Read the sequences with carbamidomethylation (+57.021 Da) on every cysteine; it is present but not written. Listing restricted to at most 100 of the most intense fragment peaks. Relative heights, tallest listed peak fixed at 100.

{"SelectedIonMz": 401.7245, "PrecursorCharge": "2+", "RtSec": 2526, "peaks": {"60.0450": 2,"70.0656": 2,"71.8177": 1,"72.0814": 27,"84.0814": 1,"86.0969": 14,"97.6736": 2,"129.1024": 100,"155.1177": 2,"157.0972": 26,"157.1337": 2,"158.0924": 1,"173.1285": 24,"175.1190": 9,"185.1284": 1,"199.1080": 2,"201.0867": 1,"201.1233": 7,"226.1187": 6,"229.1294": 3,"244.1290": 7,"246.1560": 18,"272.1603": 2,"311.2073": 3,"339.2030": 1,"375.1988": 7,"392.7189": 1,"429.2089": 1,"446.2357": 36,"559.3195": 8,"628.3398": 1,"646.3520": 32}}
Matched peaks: 60.0450 imm S | 72.0814 imm V | 86.0969 imm L/I | 129.1024 a2 | 157.0972 b2 | 157.1337 int(LA-CO) | 158.0924 y1-NH3 | 173.1285 int(SL-CO) | 175.1190 y1 | 185.1284 int(LA) | 201.0867 int(AE) | 201.1233 int(SL) | 226.1187 b3-H2O | 229.1294 y2-NH3 | 244.1290 b3 | 246.1560 y2 | 272.1603 int(SLA) | 339.2030 b4-H2O | 375.1988 y3 | 392.7189 prec-H2O++ | 429.2089 y4-NH3 | 446.2357 y4 | 559.3195 y5 | 646.3520 y6
Interpretation: GVSLAEAR
Est. probability: 99%
Modifications: none; Calculated monoisotopic mass: 801.4345 Da; Share of listed intensity explained: 96%; Bonds covered: 6 of 7; Protein's organism: Leishmania tarentolae; Residues whose order the peaks leave open: G1-V2

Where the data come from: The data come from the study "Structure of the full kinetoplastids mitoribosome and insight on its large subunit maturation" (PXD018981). Organisms in this study: Leishmania tarentolae and Trypanosoma cruzi cruzi. Proteolytic enzyme: trypsin. MS/MS on Q Exactive, fragmentation by HCD.